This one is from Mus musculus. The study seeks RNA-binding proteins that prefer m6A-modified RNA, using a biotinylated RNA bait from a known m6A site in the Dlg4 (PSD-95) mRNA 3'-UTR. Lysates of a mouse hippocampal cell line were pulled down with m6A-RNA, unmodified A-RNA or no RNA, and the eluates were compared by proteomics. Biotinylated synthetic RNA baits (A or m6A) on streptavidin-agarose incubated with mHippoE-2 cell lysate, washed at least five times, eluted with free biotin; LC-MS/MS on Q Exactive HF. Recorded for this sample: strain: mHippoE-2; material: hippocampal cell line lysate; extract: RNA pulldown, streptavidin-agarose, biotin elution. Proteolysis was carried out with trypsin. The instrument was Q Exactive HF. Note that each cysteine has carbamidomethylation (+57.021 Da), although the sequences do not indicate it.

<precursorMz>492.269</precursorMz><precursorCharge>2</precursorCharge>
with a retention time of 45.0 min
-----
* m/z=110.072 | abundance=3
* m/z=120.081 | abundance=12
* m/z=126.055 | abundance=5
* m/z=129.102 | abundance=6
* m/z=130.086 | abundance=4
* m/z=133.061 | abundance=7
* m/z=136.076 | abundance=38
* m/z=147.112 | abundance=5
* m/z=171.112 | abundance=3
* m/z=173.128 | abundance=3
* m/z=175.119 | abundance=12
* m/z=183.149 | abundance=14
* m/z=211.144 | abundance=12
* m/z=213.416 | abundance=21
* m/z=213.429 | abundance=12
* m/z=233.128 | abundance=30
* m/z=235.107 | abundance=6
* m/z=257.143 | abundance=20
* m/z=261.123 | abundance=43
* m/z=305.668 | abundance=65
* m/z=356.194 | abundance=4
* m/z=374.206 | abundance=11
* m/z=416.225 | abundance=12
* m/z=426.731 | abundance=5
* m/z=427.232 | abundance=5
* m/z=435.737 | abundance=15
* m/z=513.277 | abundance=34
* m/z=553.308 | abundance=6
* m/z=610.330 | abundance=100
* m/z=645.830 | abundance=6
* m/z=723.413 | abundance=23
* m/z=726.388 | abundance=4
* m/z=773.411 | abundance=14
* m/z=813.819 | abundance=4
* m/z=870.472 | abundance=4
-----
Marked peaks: 136.076 immonium Y, 175.119 y1, 183.149 internal-PL-CO, 211.144 internal-PL, 233.128 a2, 257.143 y5²⁺, 261.123 b2, 305.668 y6²⁺, 356.194 b3-H2O, 374.206 b3, 416.225 y4, 513.277 y5, 610.330 y6, 723.413 y7
Sequences that fit:
- YPLPPPSGR (prob. 0.99)
Modified residues: none; Formula: C46H70N12O12; Cleavages seen: 5 of 8; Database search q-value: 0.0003; Protein's organism: Mus musculus; Order taken from the database: Y1-P2, P6-G8